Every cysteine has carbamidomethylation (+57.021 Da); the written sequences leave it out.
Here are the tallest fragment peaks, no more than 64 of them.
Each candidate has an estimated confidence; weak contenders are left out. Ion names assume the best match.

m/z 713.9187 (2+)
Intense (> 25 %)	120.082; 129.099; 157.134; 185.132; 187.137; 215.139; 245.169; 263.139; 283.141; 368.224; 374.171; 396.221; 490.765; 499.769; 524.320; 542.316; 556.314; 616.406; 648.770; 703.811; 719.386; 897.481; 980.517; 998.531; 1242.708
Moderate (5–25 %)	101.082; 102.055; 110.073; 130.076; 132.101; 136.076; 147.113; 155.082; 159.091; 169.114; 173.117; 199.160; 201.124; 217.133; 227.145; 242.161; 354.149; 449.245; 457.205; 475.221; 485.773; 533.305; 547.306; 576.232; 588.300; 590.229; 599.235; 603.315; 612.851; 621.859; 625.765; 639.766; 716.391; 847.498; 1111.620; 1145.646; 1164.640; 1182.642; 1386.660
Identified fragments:
y(1) +L 132.10
y(6) 719.39
y(7) +K 847.50
y(10) +GQL 1145.65
y(11) +P 1242.71
y(11)²⁺ 621.86
b(11) 1182.64
y(11)-H2O²⁺ 612.85
b(5)-H2O 449.25
b(11)-H2O 1164.64
a(2) 157.13
Imm-E 102.06
Imm-F 120.08
Likeliest peptide: ALPGQLKPFETLL (prob. 0.85)
Mods: none
Formula: C68H111N15O18
Theoretical neutral mass: 1425.8232 Da
Share of listed intensity explained: 19%
Bond coverage: 6 of 12
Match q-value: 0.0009
From protein: Glutathione S-transferase P (GSTP1, P09211)
Protein positions: 122-134
Species: Homo sapiens
Measured neutral mass: 1425.823 Da
Residues the ladder does not order: A1-L2, G4-L6, P8-T11

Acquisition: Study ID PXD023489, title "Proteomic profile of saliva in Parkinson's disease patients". Sample species: Homo sapiens. Sample details: material: saliva. Digestion of the proteins employed trypsin. MS used: Q Exactive.